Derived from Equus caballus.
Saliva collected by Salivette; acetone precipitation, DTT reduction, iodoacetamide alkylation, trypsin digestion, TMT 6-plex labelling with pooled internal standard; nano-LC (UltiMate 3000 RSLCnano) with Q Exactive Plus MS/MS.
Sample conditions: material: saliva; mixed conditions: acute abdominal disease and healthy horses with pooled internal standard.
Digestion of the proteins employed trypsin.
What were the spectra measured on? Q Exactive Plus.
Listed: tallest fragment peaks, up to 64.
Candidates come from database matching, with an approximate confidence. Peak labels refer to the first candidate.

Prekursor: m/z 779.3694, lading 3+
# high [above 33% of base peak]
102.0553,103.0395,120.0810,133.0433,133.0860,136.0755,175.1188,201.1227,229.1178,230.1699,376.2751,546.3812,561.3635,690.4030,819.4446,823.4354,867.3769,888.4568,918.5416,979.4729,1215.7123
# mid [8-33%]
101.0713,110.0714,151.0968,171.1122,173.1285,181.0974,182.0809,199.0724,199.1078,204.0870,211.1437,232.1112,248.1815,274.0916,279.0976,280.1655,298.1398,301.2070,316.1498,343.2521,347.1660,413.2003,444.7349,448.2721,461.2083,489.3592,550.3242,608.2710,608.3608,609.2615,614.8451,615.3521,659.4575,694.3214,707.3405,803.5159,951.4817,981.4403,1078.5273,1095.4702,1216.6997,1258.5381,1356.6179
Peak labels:
  175.1188 y1
  347.1660 y3
  461.2083 y4
  608.2710 y5
  707.3405 y6
  867.3769 y7
  1095.4702 y9
  1258.5381 y10
  301.2070 b1
  448.2721 b2
  561.3635 b3
  690.4030 b4
  819.4446 b5
  979.4729 b6
  1078.5273 b7
  1356.6179 b9
  951.4817 a6
  102.0553 Imm-E
  120.0810 Imm-F
  133.0433 Imm-C(cam)
  136.0755 Imm-Y
  230.1699 cleaved tag
Call: [TMT6plex]-AFLEEC[Carbamidomethyl]VYDLC[Carbamidomethyl]VFNGDR (prob. 99%)
Modifications: a TMT 6/10/11-plex tag on the N-terminus, carbamidomethylation on C6 and carbamidomethylation on C11 | Calculated monoisotopic mass: 2335.0816 Da | Precursor error: +2.0 ppm | Bond coverage: 15 of 16 | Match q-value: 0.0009 | From protein: Fc gamma binding protein (FCGBP, A0A3Q2I7S8) | Protein's organism: Equus caballus